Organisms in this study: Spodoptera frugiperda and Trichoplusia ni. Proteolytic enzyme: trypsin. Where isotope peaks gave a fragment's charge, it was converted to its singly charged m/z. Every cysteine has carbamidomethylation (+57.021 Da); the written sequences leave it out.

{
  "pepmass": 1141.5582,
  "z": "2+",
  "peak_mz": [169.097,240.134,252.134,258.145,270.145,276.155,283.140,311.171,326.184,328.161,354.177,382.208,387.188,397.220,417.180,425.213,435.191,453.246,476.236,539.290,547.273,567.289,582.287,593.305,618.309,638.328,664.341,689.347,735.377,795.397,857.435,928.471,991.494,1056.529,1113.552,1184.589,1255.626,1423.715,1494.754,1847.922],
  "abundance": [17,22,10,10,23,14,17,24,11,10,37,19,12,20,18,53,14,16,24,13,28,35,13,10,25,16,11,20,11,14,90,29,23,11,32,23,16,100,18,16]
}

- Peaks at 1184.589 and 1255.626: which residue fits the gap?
  Delta = 71.037; match: alanine (A) (residue mass 71.037).

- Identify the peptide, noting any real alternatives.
  LSSM(ox)PAGGAAPAAAGGAAPAAAAAEEK, 0.99

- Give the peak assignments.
  PA internal (169.097) | AAP internal (240.134) | y2-H2O (258.145) | b3-H2O (270.145) | y2 (276.155) | PAGG internal (283.140) | AAPA internal (311.171) | PAGGA internal (354.177) | PAAAA internal (382.208) | y3-H2O (387.188) | b4-H2O (417.180) | PAGGAA internal (425.213) | b4 (435.191) | PAAAAA internal (453.246) | y4 (476.236) | y5 (547.273) | y6 (618.309) | y7 (689.347) | b10-CH4SO (795.397) | y9 (857.435) | y10 (928.471) | y12 (1056.529) | y13 (1113.552) | y14 (1184.589) | y15 (1255.626) | y17 (1423.715) | y18 (1494.754) | y23 (1847.922)

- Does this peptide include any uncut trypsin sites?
  Zero.

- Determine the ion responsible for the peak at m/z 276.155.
  The ion y2 accounts for m/z 276.155: the last 2 residues (EK), charge 1+.

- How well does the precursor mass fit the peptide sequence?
  The error is +0.4 ppm relative to the theoretical m/z of 1141.5577.

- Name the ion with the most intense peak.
  The m/z 1423.715 peak is y17, meaning the last 17 residues (PAAAGGAAPAAAAAEEK), charge 1+.